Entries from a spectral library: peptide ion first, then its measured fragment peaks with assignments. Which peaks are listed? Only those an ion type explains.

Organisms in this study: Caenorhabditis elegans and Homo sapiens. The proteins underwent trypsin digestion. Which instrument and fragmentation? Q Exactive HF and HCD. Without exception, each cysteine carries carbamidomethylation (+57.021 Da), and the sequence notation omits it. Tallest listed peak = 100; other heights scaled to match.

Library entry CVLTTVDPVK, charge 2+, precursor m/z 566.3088
84.081 = 14 <imm. K-NH3>,
86.097 = 49 <imm. L/I>,
129.103 = 23 <y1-H2O>,
130.087 = 16 <y1-NH3>,
133.043 = 13 <a1>,
147.113 = 25 <y1>,
169.133 = 9 <PV-CO internal>,
197.129 = 9 <PV internal>,
201.124 = 15 <TV internal>,
232.112 = 100 <a2>,
260.106 = 30 <b2>,
343.234 = 44 <y3>,
458.262 = 9 <y4>,
658.378 = 8 <y6>,
759.431 = 14 <y7>,
872.510 = 21 <y8>
Probability: 0.99

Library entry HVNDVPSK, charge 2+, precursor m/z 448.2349
70.066 = 42 <imm. P>,
72.082 = 32 <imm. V>,
84.081 = 34 <imm. K-NH3>,
88.040 = 23 <imm. D>,
110.072 = 100 <imm. H>,
129.103 = 52 <y1-H2O>,
130.087 = 30 <y1-NH3>,
147.113 = 61 <y1>,
185.092 = 13 <PS internal>,
209.140 = 62 <a2>,
216.135 = 12 <y2-H2O>,
234.145 = 30 <y2>,
237.135 = 51 <b2>,
313.188 = 11 <y3-H2O>,
329.146 = 17 <VND internal>,
331.198 = 79 <y3>,
430.269 = 14 <y4>,
466.205 = 47 <b4>,
537.280 = 14 <a5>,
565.274 = 27 <b5>
Probability: 0.99

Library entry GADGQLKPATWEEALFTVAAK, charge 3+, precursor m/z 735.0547
159.092 = 100 <imm. W>,
169.097 = 18 <PA internal>,
171.113 = 16 <VA internal>,
186.088 = 14 <GQ internal>,
201.124 = 13 <y2-NH3>,
218.150 = 25 <y2>,
242.186 = 13 <LK internal>,
244.092 = 24 <b3>,
249.124 = 8 <FT internal>,
259.091 = 12 <EE internal>,
270.147 = 15 <PAT internal>,
272.161 = 9 <y3-NH3>,
288.136 = 12 <TW internal>,
289.187 = 41 <y3>,
301.113 = 33 <b4>,
316.127 = 12 <WE internal>,
388.256 = 24 <y4>,
398.242 = 12 <KPAT internal>,
412.141 = 9 <b5-NH3>,
429.170 = 11 <b5>,
489.304 = 34 <y5>,
525.231 = 12 <b6-NH3>,
542.256 = 19 <b6>,
636.373 = 65 <y6>,
749.460 = 32 <y7>,
820.498 = 31 <y8>,
838.447 = 8 <b9>,
921.477 = 14 <b10-H2O>,
939.489 = 28 <b10>,
949.537 = 31 <y9>,
1078.581 = 20 <y10>,
1125.568 = 18 <b11>
Probability: 0.99

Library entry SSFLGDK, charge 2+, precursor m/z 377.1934
60.045 = 38 <a1>,
84.082 = 31 <imm. K-NH3>,
86.097 = 74 <imm. L/I>,
120.081 = 100 <imm. F>,
129.103 = 45 <y1-H2O>,
130.087 = 25 <y1-NH3>,
147.077 = 60 <a2>,
147.113 = 54 <y1>,
175.072 = 25 <b2>,
207.113 = 17 <SF-CO internal>,
233.165 = 20 <FL-CO internal>,
235.108 = 10 <SF internal>,
261.161 = 10 <FL internal>,
262.140 = 19 <y2>,
304.129 = 11 <b3-H2O>,
319.161 = 60 <y3>,
432.246 = 41 <y4>,
579.315 = 27 <y5>,
666.347 = 11 <y6>
Probability: 0.99

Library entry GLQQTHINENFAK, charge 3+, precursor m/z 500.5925
110.072 = 23 <imm. H>,
120.081 = 29 <imm. F>,
129.103 = 45 <y1-H2O>,
130.086 = 30 <y1-NH3>,
143.118 = 100 <a2>,
147.113 = 60 <y1>,
171.113 = 21 <b2>,
201.124 = 11 <y2-NH3>,
218.150 = 17 <y2>,
239.115 = 12 <TH internal>,
240.135 = 14 <y4^2>,
486.748 = 8 <y8^2>,
656.822 = 10 <y11-NH3^2>,
722.347 = 10 <y6>
Probability: 0.99